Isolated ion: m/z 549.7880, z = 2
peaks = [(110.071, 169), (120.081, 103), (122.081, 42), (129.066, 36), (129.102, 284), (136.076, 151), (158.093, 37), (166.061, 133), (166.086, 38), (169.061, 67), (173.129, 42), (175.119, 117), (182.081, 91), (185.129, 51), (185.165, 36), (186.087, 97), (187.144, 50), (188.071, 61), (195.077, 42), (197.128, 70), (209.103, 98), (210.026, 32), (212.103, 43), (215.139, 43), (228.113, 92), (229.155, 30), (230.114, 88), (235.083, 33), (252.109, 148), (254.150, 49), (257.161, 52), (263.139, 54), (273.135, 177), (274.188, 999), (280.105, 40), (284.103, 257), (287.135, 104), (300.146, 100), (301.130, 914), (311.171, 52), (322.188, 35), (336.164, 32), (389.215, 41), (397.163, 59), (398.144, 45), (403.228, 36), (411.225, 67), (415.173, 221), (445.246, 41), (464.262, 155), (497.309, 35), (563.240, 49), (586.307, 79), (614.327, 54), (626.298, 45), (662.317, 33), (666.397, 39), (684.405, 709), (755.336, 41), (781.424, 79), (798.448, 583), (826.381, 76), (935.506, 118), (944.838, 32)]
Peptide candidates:
1. YHNPVVDVR, 99%
Modified residues: none
Formula: C49H75N15O14
Calculated mass: 1097.5618 Da
Precursor mass error: -0.3 ppm
Intensity explained: 62%
Source protein: Splicing factor U2AF 35 kDa subunit (uaf-2, Q9U2U0)
Species: Caenorhabditis elegans
Assigned peaks:
mz,ion
110.071,imm. H
136.076,imm. Y
158.093,y1-NH3
175.119,y1
197.128,int. PV
212.103,int. NP
252.109,int. HN
257.161,y2-NH3
273.135,a2
274.188,y2
301.130,b2
311.171,int. NPV
389.215,y3
397.163,b3-H2O
398.144,b3-NH3
411.225,int. PVVD
415.173,b3
666.397,y6-H2O
684.405,y6
781.424,y7-NH3
798.448,y7
935.506,y8

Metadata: The analysed material came from Caenorhabditis elegans. Sample details: strain: syp-4::ha(ie29); gfp::cosa-1(meIs8); genotype: HA-tagged SYP-4, GFP-tagged COSA-1; material: meiotic nuclei from germline; time: young adult (48 hours after L1); medium: peptone-enriched nematode growth medium with E. coli OP50; treatment: bait: anti-HA antibody (SYP-4::HA); extract: anti-HA immunoprecipitation, in-gel digestion. Proteins were subjected to digestion with chymotrypsin.